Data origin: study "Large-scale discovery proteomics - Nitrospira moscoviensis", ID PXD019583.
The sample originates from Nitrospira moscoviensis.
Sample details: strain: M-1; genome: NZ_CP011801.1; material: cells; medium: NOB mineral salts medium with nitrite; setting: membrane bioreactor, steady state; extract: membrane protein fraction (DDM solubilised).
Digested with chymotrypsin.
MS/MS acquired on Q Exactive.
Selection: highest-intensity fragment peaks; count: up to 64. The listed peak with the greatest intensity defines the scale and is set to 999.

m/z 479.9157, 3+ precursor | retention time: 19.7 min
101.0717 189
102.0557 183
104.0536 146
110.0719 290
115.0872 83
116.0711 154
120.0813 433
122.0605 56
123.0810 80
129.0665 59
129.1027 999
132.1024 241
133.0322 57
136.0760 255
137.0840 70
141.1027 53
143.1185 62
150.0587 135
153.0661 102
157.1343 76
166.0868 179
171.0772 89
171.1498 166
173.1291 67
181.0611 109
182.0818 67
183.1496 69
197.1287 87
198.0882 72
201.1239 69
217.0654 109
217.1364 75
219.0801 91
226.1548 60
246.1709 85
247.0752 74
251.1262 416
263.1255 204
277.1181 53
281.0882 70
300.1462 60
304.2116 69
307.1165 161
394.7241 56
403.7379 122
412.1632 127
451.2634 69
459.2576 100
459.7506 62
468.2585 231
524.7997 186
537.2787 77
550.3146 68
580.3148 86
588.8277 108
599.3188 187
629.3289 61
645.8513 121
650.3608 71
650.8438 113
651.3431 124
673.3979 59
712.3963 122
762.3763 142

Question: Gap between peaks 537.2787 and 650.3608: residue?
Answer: The match is leucine or isoleucine (L/I): gap 113.0821, residue mass 113.0841.

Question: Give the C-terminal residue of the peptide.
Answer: The residue is phenylalanine (F).

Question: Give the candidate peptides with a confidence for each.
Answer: M[Oxidation]NQLERIQRSF [almost certain, 99%]

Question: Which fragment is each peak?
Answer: y1 at 166.0868 | y4 at 537.2787 | y5 at 650.3608 | y6^2+ at 403.7379 | y7^2+ at 468.2585 | y8^2+ at 524.7997 | y9^2+ at 588.8277 | y10^2+ at 645.8513 | y7-H2O^2+ at 459.2576 | y9-NH3^2+ at 580.3148 | b2-CH4SO at 198.0882 | immonium Q at 101.0717 | immonium E at 102.0557 | immonium M at 104.0536 | immonium F at 120.0813

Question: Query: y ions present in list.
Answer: y1, y4, y5, y6, y7, y8, y9 and y10.

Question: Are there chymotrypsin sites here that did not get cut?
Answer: 1, located after L4.

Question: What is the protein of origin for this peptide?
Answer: Large ribosomal subunit protein bL19 (rplS, A0A0K2GG95), residues 1 to 11.

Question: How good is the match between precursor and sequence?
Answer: The m/z calculates to 479.9138, so the error is +4.1 ppm.